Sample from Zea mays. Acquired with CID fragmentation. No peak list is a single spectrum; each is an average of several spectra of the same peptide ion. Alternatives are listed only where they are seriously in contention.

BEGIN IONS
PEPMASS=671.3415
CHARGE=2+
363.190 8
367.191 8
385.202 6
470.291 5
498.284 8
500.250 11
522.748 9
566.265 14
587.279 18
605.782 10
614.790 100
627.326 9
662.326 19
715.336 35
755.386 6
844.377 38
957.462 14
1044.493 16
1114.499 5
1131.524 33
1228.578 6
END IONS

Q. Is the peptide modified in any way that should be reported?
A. No.

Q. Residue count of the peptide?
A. Residue count: 12.

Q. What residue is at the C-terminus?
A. Arginine, i.e. R.

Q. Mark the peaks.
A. 363.190 y3, 500.250 y4, 587.279 y5, 715.336 y6, 844.377 y7, 957.462 y8, 1044.493 y9, 522.748 y9++, 1131.524 y10, 566.265 y10++, 1228.578 y11, 614.790 y11++, 385.202 b4, 498.284 b5, 627.326 b6, 755.386 b7, 1114.499 y10-NH3, 605.782 y11-H2O++, 367.191 b4-H2O, 470.291 a5, 662.326 precursor-H2O++

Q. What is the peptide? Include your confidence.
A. LPSSLEQSHTSR, 0.99

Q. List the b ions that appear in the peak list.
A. b4, b5, b6 and b7.

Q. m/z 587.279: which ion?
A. Peak m/z 587.279 -> y5: the last 5 residues (SHTSR), charge 1+.

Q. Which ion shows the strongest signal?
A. m/z 614.790 represents y11++, namely the last 11 residues (PSSLEQSHTSR), charge 2+.

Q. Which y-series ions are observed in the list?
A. y3, y4, y5, y6, y7, y8, y9, y10 and y11.